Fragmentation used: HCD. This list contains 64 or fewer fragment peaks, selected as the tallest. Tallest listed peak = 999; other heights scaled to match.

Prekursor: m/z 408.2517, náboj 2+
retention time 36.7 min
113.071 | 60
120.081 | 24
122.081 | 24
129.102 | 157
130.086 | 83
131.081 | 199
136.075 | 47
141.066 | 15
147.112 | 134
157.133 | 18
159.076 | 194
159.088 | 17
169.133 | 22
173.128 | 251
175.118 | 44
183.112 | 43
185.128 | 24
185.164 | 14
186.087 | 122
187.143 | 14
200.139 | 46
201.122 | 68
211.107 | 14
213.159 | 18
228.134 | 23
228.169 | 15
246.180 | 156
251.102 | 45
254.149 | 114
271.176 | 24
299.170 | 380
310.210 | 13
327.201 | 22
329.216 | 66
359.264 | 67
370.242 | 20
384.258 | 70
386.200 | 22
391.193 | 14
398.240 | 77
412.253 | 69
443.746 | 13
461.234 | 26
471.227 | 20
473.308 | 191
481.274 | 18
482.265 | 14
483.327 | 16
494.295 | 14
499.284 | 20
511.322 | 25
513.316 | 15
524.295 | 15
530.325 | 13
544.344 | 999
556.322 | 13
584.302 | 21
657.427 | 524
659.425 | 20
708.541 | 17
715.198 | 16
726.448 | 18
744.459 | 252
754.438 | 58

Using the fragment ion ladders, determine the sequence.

With m/z 408.2517 and charge 2+, the precursor has a neutral mass of 814.489 Da.

From a start of water plus a proton (19.018), the y ions read from the C-terminal end:
y1 147.112: +128.094 = K
y2 246.180: +99.068 = V
y3 359.264: +113.084 = L/I
y4 473.308: +114.044 = N
y5 544.344: +71.036 = A
y6 657.427: +113.083 = L/I
y7 744.459: +87.032 = S
Last y -> MH+ (whole peptide): 71.04 = A

So the match is ASIANIVK, and its mass works out to 814.491 Da. These steps cannot tell L from I.

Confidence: confident, 99%
Labelled peaks: 129.102 -> y1-H2O | 130.086 -> y1-NH3 | 131.081 -> a2 | 141.066 -> b2-H2O | 147.112 -> y1 | 157.133 -> int. IA-CO | 159.076 -> b2 | 173.128 -> int. SI-CO | 183.112 -> int. SI-H2O | 185.128 -> int. IA | 185.164 -> int. IV-CO | 186.087 -> int. AN | 200.139 -> int. NI-CO | 201.122 -> int. SI | 213.159 -> int. IV | 228.134 -> int. NI | 228.169 -> y2-H2O | 246.180 -> y2 | 254.149 -> b3-H2O | 299.170 -> int. IAN | 327.201 -> int. NIV | 329.216 -> y6++ | 359.264 -> y3 | 386.200 -> int. SIAN | 398.240 -> int. ANIV | 412.253 -> int. IANI | 473.308 -> y4 | 544.344 -> y5 | 657.427 -> y6 | 726.448 -> y7-H2O | 744.459 -> y7